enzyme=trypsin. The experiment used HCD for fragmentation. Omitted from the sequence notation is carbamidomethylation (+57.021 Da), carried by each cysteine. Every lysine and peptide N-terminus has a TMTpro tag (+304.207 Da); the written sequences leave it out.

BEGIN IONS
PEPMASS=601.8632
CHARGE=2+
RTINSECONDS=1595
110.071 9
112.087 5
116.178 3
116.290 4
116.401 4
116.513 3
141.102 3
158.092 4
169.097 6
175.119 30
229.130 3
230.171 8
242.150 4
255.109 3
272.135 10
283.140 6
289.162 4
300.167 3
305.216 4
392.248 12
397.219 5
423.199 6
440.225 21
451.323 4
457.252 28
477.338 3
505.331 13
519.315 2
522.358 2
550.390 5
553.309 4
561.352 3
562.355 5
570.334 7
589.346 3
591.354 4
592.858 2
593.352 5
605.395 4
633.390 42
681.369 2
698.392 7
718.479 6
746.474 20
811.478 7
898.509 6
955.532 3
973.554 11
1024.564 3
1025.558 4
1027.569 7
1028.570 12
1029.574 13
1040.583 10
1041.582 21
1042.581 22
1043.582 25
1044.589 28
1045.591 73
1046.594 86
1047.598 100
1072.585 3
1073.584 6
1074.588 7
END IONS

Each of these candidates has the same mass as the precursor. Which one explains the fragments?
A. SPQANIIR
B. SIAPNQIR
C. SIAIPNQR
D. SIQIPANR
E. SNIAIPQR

Answer: D
Totals of matched b and y ions: 3 for A, 5 for B, 5 for C, 11 for D and 3 for E.

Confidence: 99%
Peak labels: 633.390 -> b(3) | 175.119 -> y(1) | 457.252 -> y(4) | 440.225 -> y(4)-NH3 | 746.474 -> b(4) | 505.331 -> b(2) | 392.248 -> b(1) | 272.135 -> y(2)-NH3 | 811.478 -> y(7) | 570.334 -> y(5) | 698.392 -> y(6) | 283.140 -> PAN internal | 718.479 -> a(4) | 593.352 -> parent-NH3(2+) | 112.087 -> imm. R-NH3 | 158.092 -> y(1)-NH3 | 305.216 -> intact tag | 605.395 -> a(3) | 553.309 -> y(5)-NH3 | 289.162 -> y(2) | 229.130 -> y(4)(2+) | 477.338 -> a(2) | 592.858 -> parent-H2O(2+) | 681.369 -> y(6)-NH3